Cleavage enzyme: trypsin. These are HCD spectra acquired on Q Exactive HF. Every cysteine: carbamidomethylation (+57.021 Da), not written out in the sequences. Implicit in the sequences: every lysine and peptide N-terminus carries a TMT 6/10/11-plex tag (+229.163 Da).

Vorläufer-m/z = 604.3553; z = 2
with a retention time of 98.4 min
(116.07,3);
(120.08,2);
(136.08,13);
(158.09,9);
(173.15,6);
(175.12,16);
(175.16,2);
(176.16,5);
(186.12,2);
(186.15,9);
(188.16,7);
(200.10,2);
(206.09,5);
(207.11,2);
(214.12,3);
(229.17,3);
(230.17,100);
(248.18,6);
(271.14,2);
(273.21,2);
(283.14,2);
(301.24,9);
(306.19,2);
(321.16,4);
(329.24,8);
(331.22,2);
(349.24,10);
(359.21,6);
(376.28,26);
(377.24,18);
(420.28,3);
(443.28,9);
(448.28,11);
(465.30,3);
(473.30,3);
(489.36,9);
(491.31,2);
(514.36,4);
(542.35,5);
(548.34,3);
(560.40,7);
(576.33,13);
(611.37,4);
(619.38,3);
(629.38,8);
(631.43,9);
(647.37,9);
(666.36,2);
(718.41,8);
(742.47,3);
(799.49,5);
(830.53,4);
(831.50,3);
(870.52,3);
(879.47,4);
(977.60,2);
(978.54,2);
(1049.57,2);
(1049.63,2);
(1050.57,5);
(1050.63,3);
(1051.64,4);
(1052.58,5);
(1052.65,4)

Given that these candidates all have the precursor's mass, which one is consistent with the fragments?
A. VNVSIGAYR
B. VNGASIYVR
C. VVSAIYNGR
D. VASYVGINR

Candidate A.

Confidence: 99%
Peak labels: 175.12 y1, 666.36 y6, 879.47 y8, 329.24 b1, 443.28 b2, 542.35 b3, 629.38 b4, 742.47 b5, 799.49 b6, 870.52 b7, 158.09 y1-NH3, 321.16 y2-NH3, 611.37 b4-H2O, 301.24 a1, 514.36 a3, 136.08 Imm-Y, 230.17 intact tag
Further peaks fit a co-eluting peptide: FAQAALK [z=2] - 376.28 y1, 448.28 b2, 489.36 y2, 560.40 y3, 576.33 b3, 631.43 y4, 647.37 b4, 718.41 b5, 830.53 y6, 831.50 b6